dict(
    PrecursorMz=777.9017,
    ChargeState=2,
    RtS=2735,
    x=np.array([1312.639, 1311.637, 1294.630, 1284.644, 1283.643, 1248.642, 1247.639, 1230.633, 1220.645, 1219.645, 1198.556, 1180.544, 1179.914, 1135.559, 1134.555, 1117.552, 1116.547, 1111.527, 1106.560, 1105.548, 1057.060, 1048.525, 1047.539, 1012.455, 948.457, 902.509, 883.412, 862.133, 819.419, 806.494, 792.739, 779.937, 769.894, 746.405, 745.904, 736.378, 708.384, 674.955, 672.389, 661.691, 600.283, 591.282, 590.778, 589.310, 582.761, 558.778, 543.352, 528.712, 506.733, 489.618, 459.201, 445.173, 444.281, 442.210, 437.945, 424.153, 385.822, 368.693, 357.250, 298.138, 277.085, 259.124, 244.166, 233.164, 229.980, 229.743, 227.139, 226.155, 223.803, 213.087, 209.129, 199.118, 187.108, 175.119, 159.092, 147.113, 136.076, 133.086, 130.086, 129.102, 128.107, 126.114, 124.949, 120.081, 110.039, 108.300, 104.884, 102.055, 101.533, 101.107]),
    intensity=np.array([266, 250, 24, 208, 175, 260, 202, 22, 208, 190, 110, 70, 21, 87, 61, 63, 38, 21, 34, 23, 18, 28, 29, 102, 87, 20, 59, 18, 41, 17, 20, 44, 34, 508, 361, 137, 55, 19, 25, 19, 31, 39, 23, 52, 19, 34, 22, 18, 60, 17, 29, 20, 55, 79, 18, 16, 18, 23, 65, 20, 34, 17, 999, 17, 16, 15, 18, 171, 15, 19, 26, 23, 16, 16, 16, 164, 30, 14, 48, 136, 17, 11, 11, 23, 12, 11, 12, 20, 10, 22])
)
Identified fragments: 147.113 (y1 +K) | 244.166 (y2 +P) | 357.250 (y3 +L) | 444.281 (y4 +S) | 543.352 (y5 +V) | 672.389 (y6 +E) | 199.118 (b1 +(ac)-R) | 589.310 (b4 +YNL) | 736.378 (b5 +F) | 883.412 (b6 +M(ox)) | 442.210 (b6^2) | 1012.455 (b7 +E) | 506.733 (b7^2) | 1111.527 (b8 +V) | 1198.556 (b9 +S) | 1311.637 (b10 +L) | 129.102 (y1-18) | 130.086 (y1-17) | 226.155 (y2-18) | 227.139 (y2-17) | 459.201 (b3-17) | 819.419 (b6-64) | 948.457 (b7-64) | 1134.555 (b9-64) | 1180.544 (b9-18) | 590.778 (b9-18^2) | 1247.639 (b10-64) | 708.384 (a5) | 1283.643 (a10) | 745.904 (precursor-64^2) | 424.153 (FM(ox)E internal) | 101.107 (imm(K)) | 102.055 (imm(E)) | 120.081 (imm(F)) | 136.076 (imm(Y)) | 746.405 (precursor-64^2 13C) | 1248.642 (b10-64 13C) | 1284.644 (a10 13C) | 1312.639 (b10 13C)
Hits: {"(ac)-RYNLFM(ox)EVSLPK": "75%"}

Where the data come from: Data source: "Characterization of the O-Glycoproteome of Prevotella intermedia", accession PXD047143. Material from Prevotella intermedia ATCC 25611 = DSM 20706 was analysed. The proteins were cleaved with trypsin. Recorded on Orbitrap Fusion Lumos.